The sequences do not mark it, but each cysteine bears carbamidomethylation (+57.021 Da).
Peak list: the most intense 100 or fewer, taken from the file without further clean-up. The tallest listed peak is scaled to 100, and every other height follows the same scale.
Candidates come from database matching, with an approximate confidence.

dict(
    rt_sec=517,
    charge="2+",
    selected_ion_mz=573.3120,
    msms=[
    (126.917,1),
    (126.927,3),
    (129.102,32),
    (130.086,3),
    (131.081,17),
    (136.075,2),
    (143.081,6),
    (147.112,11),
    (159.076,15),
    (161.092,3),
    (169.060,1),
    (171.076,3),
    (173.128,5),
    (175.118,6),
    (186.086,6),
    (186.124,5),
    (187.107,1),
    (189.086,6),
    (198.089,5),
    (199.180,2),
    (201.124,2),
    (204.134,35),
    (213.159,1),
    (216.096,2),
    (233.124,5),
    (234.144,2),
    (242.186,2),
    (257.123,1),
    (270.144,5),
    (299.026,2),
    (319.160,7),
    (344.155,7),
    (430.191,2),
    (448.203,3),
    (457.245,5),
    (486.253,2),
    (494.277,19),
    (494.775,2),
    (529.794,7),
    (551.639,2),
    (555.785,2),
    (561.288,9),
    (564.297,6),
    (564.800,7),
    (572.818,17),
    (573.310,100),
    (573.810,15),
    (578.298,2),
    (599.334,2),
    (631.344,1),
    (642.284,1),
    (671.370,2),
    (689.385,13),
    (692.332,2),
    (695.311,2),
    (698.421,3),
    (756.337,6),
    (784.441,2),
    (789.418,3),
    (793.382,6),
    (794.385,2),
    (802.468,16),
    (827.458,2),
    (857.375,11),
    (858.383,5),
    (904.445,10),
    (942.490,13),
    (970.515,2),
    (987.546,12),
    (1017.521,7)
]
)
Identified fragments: 573.31 -> precursor++; 204.13 -> y2+; 129.10 -> y1-H2O+; 494.28 -> y9++; 131.08 -> a2+; 802.47 -> y7+; 159.08 -> b2+; 573.81 -> precursor++ isotope; 942.49 -> b9+; 689.39 -> y6+; 987.55 -> y9+; 147.11 -> y1+; 561.29 -> y5+; 564.80 -> precursor-NH3++; 529.79 -> y10++; 344.16 -> b4+; 319.16 -> y3+; 564.30 -> precursor-H2O++; 186.09 -> internal-GQ; 457.25 -> b5+; 186.12 -> y2-H2O+; 198.09 -> b3-H2O+; 448.20 -> y4+; 130.09 -> y1-NH3+; 698.42 -> b7+; 486.25 -> internal-KLED; 827.46 -> b8+; 970.52 -> y9-NH3+; 242.19 -> internal-LK; 216.10 -> b3+; 671.37 -> y6-H2O+; 430.19 -> y4-H2O+; 494.78 -> y9++ isotope; 257.12 -> internal-AGQ; 187.11 -> y2-NH3+
Suggested sequence: SAGQLKLEDGK (high, 99%)
Modified residues: none
Precursor mass error: +0.6 ppm
Share of listed intensity explained: 74%
Cleavages seen: 10 of 10

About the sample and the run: The sample was digested using trypsin. Precursor fragmentation: HCD.